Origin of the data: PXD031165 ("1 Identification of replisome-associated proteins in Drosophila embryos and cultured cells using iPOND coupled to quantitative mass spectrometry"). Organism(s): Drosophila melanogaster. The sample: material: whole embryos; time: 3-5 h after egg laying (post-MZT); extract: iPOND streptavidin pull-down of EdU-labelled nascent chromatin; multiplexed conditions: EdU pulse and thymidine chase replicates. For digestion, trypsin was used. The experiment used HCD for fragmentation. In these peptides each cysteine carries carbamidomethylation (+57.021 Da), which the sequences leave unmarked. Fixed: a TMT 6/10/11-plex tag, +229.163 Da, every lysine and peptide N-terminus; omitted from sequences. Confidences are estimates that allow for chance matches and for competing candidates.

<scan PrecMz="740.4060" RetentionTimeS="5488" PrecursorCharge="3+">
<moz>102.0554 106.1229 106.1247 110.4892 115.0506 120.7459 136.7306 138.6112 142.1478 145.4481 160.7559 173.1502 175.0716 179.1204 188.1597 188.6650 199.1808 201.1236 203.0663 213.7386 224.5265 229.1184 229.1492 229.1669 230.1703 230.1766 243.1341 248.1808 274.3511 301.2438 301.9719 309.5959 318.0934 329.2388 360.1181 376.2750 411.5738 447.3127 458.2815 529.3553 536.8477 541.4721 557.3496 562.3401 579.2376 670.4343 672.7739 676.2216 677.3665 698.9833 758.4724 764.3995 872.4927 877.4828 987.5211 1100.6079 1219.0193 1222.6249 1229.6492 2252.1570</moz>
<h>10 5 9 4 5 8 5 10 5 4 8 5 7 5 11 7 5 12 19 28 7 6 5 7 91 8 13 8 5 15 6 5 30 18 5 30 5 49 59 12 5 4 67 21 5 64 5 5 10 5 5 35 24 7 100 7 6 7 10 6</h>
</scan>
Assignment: VEVISDDIELISDDAK (high, 99%)
Mods: only the fixed ones; Chemical formula: C91[13C]8H165N19[15N]2O35; Calculated monoisotopic mass: 2218.1986 Da; Precursor error: -1.1 ppm; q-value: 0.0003; Order taken from the database: S5-D6
What each peak is: 376.2750 y1 +K, 447.3127 y2 +A, 562.3401 y3 +D, 677.3665 y4 +D, 764.3995 y5 +S, 877.4828 y6 +I, 329.2388 b1 +V, 458.2815 b2 +E, 557.3496 b3 +V, 670.4343 b4 +I, 872.4927 b6 +SD, 987.5211 b7 +D, 1100.6079 b8 +I, 1229.6492 b9 +E, 301.2438 a1, 529.3553 a3, 175.0716 internal SD-CO, 201.1236 internal IS, 203.0663 internal SD, 229.1184 internal EV, 243.1341 internal IE, 318.0934 internal SDD, 102.0554 immonium E, 230.1703 intact tag